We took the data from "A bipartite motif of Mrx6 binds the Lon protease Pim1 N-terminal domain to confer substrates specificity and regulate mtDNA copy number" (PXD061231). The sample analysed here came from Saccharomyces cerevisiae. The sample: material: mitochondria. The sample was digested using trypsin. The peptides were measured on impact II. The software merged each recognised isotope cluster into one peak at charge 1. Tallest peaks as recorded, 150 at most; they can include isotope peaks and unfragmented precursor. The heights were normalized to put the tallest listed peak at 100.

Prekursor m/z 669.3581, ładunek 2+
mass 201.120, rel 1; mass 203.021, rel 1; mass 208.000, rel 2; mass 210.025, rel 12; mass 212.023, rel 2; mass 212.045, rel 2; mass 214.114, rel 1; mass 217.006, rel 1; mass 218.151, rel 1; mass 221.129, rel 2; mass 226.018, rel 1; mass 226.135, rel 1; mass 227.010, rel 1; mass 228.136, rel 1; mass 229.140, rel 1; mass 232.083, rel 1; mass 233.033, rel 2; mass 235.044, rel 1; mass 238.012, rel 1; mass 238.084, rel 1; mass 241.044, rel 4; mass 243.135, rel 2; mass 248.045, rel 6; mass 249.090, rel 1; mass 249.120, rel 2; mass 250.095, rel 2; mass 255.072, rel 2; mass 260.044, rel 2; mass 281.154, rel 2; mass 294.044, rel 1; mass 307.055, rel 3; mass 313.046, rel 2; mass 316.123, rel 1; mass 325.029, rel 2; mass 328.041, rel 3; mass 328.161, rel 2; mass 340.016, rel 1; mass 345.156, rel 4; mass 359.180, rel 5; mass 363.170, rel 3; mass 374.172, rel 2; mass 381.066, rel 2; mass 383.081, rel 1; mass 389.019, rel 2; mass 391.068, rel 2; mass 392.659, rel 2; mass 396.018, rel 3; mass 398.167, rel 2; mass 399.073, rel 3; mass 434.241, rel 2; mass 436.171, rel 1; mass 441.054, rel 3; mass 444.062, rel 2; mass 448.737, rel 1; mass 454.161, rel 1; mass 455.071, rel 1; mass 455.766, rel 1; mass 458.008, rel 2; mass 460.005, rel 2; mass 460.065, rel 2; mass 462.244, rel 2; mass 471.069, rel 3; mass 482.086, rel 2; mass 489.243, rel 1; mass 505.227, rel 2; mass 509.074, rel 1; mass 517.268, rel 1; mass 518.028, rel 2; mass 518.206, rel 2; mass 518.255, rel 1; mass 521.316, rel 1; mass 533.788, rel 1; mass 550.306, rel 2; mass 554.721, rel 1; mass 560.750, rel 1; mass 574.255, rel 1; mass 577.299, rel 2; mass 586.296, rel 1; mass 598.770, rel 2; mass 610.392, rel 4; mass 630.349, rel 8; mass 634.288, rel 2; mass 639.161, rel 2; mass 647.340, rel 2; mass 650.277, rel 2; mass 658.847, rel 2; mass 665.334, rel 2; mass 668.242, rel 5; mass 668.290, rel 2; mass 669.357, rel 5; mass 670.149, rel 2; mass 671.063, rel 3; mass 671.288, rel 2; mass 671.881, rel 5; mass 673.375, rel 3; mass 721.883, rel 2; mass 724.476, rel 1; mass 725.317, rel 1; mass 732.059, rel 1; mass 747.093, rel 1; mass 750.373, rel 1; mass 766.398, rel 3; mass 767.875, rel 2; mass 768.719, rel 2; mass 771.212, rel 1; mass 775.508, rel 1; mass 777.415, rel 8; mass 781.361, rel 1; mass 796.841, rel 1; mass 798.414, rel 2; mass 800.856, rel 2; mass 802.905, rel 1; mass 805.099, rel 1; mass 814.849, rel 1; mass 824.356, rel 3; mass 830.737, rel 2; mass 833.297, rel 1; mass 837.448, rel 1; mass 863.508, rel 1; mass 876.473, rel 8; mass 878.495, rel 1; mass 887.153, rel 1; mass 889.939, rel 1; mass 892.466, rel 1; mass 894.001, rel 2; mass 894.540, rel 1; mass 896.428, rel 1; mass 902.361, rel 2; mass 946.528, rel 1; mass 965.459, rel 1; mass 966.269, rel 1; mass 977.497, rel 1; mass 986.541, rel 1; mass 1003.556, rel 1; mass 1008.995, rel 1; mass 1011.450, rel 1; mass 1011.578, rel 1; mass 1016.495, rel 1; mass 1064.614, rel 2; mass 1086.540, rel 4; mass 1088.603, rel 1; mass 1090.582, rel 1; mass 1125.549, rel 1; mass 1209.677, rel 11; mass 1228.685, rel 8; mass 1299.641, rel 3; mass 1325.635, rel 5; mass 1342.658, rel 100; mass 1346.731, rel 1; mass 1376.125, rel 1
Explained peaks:
- a2, 221.129
- b2, 249.120
- b3-18, 345.156
- b3, 363.170
- a4, 434.241
- b4, 462.244
- y6, 630.349
- prec^2, 669.357
- y7, 777.415
- y8, 876.473
Top candidate: FTNVVFPGDTLK (very likely)
Elemental formula: C63H96N14O18
Backbone bonds with an ion: 5 of 11
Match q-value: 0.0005
Source protein: Peroxisomal hydratase-dehydrogenase-epimerase (FOX2, Q02207)
Taxon: Saccharomyces cerevisiae